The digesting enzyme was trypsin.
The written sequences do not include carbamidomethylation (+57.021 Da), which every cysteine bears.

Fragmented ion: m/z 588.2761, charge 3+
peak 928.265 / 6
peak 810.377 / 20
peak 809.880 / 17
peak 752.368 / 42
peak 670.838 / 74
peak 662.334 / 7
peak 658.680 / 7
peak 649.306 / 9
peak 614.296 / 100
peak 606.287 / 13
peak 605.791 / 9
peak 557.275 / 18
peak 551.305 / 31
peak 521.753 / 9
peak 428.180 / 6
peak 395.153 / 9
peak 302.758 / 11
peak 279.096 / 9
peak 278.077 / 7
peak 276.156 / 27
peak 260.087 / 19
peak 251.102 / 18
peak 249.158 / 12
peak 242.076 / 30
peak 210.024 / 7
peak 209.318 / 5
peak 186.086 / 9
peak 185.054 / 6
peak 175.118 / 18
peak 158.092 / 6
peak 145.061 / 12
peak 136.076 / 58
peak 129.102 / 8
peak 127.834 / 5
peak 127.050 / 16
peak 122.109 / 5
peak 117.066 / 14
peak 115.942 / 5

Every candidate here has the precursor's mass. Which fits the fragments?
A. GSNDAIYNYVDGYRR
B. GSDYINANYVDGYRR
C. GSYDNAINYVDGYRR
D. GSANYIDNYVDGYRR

It is B, GSDYINANYVDGYRR. The counts of b and y ions that match are 6 for A, 11 for B, 7 for C and 7 for D.

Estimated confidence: 0.99
Peak identities:
m/z 117.066: a2
m/z 127.050: b2-18
m/z 136.076: Y immonium
m/z 145.061: b2
m/z 158.092: y1-17
m/z 175.118: y1
m/z 186.086: internal-NA
m/z 242.076: b3-18
m/z 251.102: internal-DY-28
m/z 260.087: b3
m/z 276.156: y4(2+)
m/z 279.096: internal-DY
m/z 521.753: y8(2+)
m/z 551.305: y4
m/z 557.275: y9(2+)
m/z 614.296: y10(2+)
m/z 649.306: y5-17
m/z 670.838: y11(2+)
m/z 752.368: y12(2+)
m/z 809.880: y13(2+)
m/z 810.377: y13(2+)+i